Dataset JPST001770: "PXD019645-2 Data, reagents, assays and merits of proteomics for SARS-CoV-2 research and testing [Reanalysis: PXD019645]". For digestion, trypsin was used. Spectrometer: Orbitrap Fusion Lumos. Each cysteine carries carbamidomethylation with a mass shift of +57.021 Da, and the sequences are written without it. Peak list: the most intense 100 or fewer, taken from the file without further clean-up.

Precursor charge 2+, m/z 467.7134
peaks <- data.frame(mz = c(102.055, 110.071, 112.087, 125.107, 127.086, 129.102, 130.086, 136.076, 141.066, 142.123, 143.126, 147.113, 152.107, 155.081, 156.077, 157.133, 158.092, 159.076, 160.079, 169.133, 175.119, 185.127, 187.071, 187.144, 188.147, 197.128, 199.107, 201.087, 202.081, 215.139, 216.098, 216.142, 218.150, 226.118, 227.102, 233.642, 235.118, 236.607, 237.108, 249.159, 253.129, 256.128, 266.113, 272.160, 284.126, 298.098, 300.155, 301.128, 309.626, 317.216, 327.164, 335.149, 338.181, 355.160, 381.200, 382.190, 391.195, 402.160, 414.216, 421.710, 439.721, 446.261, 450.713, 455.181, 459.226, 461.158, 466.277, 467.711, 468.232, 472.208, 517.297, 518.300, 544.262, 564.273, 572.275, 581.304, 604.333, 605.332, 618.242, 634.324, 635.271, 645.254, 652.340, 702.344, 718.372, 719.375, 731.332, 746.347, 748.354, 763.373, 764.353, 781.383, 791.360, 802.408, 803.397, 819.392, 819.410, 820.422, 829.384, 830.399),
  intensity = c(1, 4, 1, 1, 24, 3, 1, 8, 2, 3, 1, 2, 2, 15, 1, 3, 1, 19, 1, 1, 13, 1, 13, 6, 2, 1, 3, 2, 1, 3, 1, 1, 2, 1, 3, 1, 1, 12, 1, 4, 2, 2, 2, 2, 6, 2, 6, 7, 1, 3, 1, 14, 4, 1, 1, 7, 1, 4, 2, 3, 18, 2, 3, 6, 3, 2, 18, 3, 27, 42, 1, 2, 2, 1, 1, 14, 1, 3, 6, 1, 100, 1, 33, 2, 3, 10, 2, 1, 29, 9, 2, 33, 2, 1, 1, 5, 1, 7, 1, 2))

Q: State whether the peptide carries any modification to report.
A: No reportable modification.

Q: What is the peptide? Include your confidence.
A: DAIYHCR (prob. 99%)

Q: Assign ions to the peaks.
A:
ion	m/z
imm. H	110.071
imm. R-NH3	112.087
imm. Y	136.076
AI-CO internal	157.133
y_1-NH3+	158.092
a_2+	159.076
a_2+ iso1	160.079
y_1+	175.119
AI internal	185.127
b_2+	187.071
a_3+	272.160
HC internal	298.098
b_3+	300.155
YH internal	301.128
y_4-NH3++	309.626
y_2+	335.149
IYH internal	414.216
y_3-NH3+	455.181
YHC internal	461.158
p++	467.711
y_3+	472.208
y_4-NH3+	618.242
y_4+	635.271
y_5-NH3+	731.332
y_5+	748.354
y_6+	819.392

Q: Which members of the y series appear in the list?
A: y1, y2, y3, y4, y5 and y6.

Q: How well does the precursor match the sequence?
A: That is an error of -0.5 ppm, since the calculated m/z is 467.7136.

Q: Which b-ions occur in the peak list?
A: b2 and b3.

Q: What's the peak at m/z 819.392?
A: You are looking at y_6+ at m/z 819.392, which corresponds to the last 6 residues (AIYHCR), charge 1+.